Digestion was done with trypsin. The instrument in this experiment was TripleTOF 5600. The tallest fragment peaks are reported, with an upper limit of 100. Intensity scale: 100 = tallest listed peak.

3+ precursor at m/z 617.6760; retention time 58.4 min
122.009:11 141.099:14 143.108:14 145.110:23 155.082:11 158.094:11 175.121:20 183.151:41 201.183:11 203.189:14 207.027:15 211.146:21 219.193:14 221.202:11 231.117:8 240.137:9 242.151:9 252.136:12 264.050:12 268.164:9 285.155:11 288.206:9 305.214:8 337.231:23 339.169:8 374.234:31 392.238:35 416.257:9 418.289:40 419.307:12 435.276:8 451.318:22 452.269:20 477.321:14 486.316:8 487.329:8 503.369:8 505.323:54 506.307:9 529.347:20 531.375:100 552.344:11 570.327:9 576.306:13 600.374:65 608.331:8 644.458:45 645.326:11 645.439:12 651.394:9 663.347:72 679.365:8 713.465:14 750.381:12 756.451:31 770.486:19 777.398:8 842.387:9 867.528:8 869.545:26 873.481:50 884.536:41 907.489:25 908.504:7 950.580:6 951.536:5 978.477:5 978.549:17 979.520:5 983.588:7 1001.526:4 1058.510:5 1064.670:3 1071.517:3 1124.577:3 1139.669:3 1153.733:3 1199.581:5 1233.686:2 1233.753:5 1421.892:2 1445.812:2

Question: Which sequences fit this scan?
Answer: [iTRAQ8plex]-LLLC[Methylthio]GGAPLSATTQR
Estimated confidence: confident, 99%

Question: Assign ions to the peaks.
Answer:
531.375 → b2
663.347 → y6
873.481 → y8
644.458 → b3
418.289 → b1
907.489 → b6
175.121 → y1
978.549 → b7
576.306 → y5
645.326 → y6-H2O
158.094 → y1-NH3
1001.526 → y10
Likely also present: [iTRAQ8plex]-SIPPGLVNGLALQLR (3+), giving y3 416.257, b2 505.323, y5 600.374, y6 713.465, b5 756.451, y7 770.486, y9 983.588, b9 1139.669